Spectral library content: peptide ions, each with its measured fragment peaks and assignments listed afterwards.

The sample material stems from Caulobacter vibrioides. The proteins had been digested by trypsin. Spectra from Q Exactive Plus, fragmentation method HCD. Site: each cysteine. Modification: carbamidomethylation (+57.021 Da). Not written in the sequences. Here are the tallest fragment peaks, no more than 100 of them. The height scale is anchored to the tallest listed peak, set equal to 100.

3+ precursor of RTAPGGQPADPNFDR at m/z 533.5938
-----
m=115.087 i=5
m=129.066 i=5
m=129.102 i=13
m=136.076 i=3
m=136.268 i=3
m=141.102 i=21
m=143.081 i=4
m=149.045 i=3
m=157.134 i=75
m=167.055 i=17
m=169.098 i=13
m=175.119 i=58 y1
m=185.129 i=50
m=186.087 i=3
m=195.112 i=3
m=212.104 i=4 int. PGG
m=221.085 i=4
m=225.043 i=27
m=239.095 i=71
m=242.137 i=12 b5++
m=256.166 i=31
m=270.158 i=3
m=270.647 i=17 b6++
m=272.172 i=6
m=284.123 i=25 int. PAD
m=295.104 i=4
m=299.061 i=19
m=299.208 i=4
m=324.658 i=4 y5++
m=329.192 i=27 b3
m=424.212 i=13
m=452.238 i=12
m=466.220 i=14 y8++
m=483.268 i=20 b5
m=501.222 i=4
m=540.289 i=30 b6
m=546.222 i=10
m=557.316 i=18
m=578.774 i=5
m=582.240 i=4
m=586.791 i=12
m=587.285 i=29
m=605.801 i=4
m=626.799 i=20
m=627.301 i=29
m=635.315 i=12
m=635.814 i=77
m=640.355 i=33 a7
m=648.309 i=100 y5
m=668.346 i=50 b7
m=671.328 i=23
m=706.344 i=11
m=706.852 i=56
m=763.335 i=7 y6
m=834.373 i=12 y7
m=931.421 i=15 y8
m=932.439 i=7
m=1096.515 i=10
-----
Match probability: 0.99

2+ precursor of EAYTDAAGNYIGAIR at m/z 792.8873
-----
m=129.102 i=7
m=136.076 i=100 immonium Y
m=173.092 i=14 a2
m=175.120 i=23 y1
m=183.077 i=7 b2-H2O
m=201.087 i=47 b2
m=228.448 i=9
m=359.242 i=7 y3
m=362.133 i=8
m=373.544 i=7
m=416.262 i=28 y4
m=429.177 i=13
m=529.346 i=12 y5
m=633.254 i=8 b6-H2O
m=692.409 i=8 y6
m=863.477 i=75 y8
m=934.517 i=65 y9
m=935.509 i=27
m=1005.549 i=48 y10
m=1120.583 i=47 y11
m=1121.572 i=11
m=1203.149 i=8
m=1221.623 i=46 y12
m=1222.611 i=12
-----
Match probability: 0.99